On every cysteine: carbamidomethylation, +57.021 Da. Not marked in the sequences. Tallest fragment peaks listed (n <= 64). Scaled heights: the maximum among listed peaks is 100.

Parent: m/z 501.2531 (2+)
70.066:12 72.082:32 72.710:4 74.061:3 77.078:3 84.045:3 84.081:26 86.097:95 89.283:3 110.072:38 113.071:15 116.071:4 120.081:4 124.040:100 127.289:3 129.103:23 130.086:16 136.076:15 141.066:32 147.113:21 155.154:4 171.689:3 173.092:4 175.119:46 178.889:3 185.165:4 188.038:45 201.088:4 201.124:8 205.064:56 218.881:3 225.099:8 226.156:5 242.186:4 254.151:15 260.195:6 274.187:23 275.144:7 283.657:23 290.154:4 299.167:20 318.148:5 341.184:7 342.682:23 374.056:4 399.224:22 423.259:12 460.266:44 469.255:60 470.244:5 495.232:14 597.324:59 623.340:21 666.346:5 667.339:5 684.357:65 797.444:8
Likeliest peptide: GM(+15.99)LSHWVR [0.99]
Modified residues: oxidation on M2; Calculated monoisotopic mass: 1000.4913 Da; Precursor mass error: +0.4 ppm; Share of listed intensity explained: 61%; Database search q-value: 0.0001; Measured neutral mass: 1000.492 Da; Order not shown by the fragments: G1-M2
Ion assignments: y1 at 175.12, y2 at 274.19, y3 at 460.27, y4 at 597.32, y4 2+ at 299.17, y5 at 684.36, y5 2+ at 342.68, y6 at 797.44, y6 2+ at 399.22, b2 at 205.06, b3 at 318.15, y5-H2O at 666.35, b2-CH4SO at 141.07, b3-CH4SO at 254.15, b4-CH4SO at 341.18, a3 at 290.15, precursor-CH4SO 2+ at 469.26, int(LS) at 201.12, int(SH) at 225.10, Imm-V at 72.08, Imm-L/I at 86.10, Imm-H at 110.07

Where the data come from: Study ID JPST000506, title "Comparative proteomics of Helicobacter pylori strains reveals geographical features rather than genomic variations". Conditions of this sample: organism: Helicobacter pylori. Proteins were digested with trypsin.